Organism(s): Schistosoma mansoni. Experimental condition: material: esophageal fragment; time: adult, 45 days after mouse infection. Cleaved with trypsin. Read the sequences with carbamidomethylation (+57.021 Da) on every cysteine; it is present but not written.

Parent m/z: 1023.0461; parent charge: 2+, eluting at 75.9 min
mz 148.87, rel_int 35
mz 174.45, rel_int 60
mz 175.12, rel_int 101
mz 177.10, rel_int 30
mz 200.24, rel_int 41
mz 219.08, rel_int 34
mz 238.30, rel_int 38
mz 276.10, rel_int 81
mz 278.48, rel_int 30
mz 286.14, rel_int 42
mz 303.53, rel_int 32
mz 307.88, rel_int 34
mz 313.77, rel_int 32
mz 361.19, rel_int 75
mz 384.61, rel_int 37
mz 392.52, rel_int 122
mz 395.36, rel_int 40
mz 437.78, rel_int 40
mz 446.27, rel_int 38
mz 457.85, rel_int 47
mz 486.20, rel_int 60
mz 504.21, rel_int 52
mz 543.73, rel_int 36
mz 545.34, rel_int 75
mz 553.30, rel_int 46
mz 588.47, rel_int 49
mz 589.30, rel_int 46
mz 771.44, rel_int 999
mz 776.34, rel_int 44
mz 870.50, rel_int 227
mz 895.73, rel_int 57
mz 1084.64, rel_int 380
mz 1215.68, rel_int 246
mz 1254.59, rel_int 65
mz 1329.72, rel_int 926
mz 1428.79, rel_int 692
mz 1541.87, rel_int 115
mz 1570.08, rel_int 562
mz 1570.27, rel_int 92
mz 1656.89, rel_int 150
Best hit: AM(ox)GLDIVNMTLVPEVSLAR (0.99)
PTMs: oxidation on M2 | Chemical formula: C88H153N23O28S2 | Mass error: +3.9 ppm | Share of listed intensity explained: 72% | Bonds covered: 13 of 18 | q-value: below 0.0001 | Protein: S-methyl-5'-thioadenosine phosphorylase (I0B503)
Fragment matches: 175.12 is y1 | 446.27 is y4 | 545.34 is y5 | 771.44 is y7 | 870.50 is y8 | 1084.64 is y10 | 1215.68 is y11 | 1329.72 is y12 | 1428.79 is y13 | 1541.87 is y14 | 1656.89 is y15 | 219.08 is b2 | 276.10 is b3 | 504.21 is b5 | 486.20 is b5-H2O | 553.30 is b6-CH4SO | 286.14 is internal GLD